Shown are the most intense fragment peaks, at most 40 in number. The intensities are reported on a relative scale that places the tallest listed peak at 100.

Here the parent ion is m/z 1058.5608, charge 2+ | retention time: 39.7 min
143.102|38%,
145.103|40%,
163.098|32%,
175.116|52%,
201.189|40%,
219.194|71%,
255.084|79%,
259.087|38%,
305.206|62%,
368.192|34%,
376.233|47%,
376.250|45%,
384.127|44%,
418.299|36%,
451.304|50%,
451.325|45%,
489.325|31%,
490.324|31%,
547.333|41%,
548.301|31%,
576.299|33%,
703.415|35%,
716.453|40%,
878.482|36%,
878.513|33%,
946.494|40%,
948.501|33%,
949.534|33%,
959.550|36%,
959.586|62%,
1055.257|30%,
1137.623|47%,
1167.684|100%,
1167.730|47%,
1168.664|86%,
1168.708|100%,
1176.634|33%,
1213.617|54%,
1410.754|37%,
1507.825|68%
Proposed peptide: (itraq8)-IENIEGLNHFDEILR (confidence 0.90)
Elemental formula: C87[13C]7H150N25[15N]O29; Theoretical neutral mass: 2115.1267 Da; Error: -9.3 ppm; Intensity explained: 10%; Backbone bonds with an ion: 4 of 14; Measured neutral mass: 2115.107 Da; Order taken from the database: N3-E5, G6-L14
What each peak is: 1213.617 (y(10)); 175.116 (y(1)); 547.333 (b(2)); 418.299 (b(1))

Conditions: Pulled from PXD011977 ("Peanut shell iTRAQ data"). The sample originates from Arachis hypogaea. Recorded for this sample: run type: fraction series; material: shell; extract: high-pH reversed-phase peptide fraction; itraq channels: mixed treatment conditions. Protein cleavage by trypsin. What were the spectra measured on? TripleTOF 5600.